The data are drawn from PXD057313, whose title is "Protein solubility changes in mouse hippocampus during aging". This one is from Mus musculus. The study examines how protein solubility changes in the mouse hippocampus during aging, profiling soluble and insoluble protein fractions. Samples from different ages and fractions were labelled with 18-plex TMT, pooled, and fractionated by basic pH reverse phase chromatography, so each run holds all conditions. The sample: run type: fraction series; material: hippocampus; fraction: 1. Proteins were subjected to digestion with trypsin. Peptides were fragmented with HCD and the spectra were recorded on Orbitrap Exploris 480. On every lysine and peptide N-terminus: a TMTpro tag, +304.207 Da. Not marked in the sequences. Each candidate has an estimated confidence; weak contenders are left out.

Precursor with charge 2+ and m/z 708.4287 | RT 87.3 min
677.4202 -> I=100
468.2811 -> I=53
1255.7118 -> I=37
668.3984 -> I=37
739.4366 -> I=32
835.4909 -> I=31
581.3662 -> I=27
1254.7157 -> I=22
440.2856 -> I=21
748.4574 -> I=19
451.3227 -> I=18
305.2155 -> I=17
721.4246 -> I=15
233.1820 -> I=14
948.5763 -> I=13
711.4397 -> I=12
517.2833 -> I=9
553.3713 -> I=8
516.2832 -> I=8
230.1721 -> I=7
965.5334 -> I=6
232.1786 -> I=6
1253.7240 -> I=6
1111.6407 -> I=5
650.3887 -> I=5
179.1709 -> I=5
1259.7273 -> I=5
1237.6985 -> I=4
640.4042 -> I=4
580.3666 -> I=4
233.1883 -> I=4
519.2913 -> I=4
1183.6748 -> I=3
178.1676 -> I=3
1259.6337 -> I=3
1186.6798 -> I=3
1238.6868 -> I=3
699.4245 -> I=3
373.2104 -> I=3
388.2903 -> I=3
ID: YISAPEK
Est. probability: 99%
Elemental formula: C53[13C]14H108N10[15N]4O18 | Precursor mass error: +7.9 ppm | Share of listed intensity explained: 73% | Protein match: Protein bassoon (Bsn, O88737) | Position in protein: 2712-2718
Ion assignments:
677.4202 -> I=100 <y(3)>
468.2811 -> I=53 <b(1)>
1255.7118 -> I=37 <?>
668.3984 -> I=37 <b(3)>
739.4366 -> I=32 <b(4)>
835.4909 -> I=31 <y(5)>
581.3662 -> I=27 <b(2)>
1254.7157 -> I=22 <?>
440.2856 -> I=21 <a(1)>
748.4574 -> I=19 <y(4)>
451.3227 -> I=18 <y(1)>
305.2155 -> I=17 <cleaved tag>
721.4246 -> I=15 <b(4)-H2O>
233.1820 -> I=14 <?>
948.5763 -> I=13 <y(6)>
711.4397 -> I=12 <a(4)>
517.2833 -> I=9 <?>
553.3713 -> I=8 <a(2)>
516.2832 -> I=8 <?>
230.1721 -> I=7 <?>
965.5334 -> I=6 <b(6)>
232.1786 -> I=6 <?>
1253.7240 -> I=6 <?>
1111.6407 -> I=5 <?>
650.3887 -> I=5 <b(3)-H2O>
179.1709 -> I=5 <?>
1259.7273 -> I=5 <?>
1237.6985 -> I=4 <?>
640.4042 -> I=4 <a(3)>
580.3666 -> I=4 <y(2)>
233.1883 -> I=4 <?>
519.2913 -> I=4 <?>
1183.6748 -> I=3 <?>
178.1676 -> I=3 <?>
1259.6337 -> I=3 <?>
1186.6798 -> I=3 <?>
1238.6868 -> I=3 <?>
699.4245 -> I=3 <prec-H2O++>
373.2104 -> I=3 <?>
388.2903 -> I=3 <?>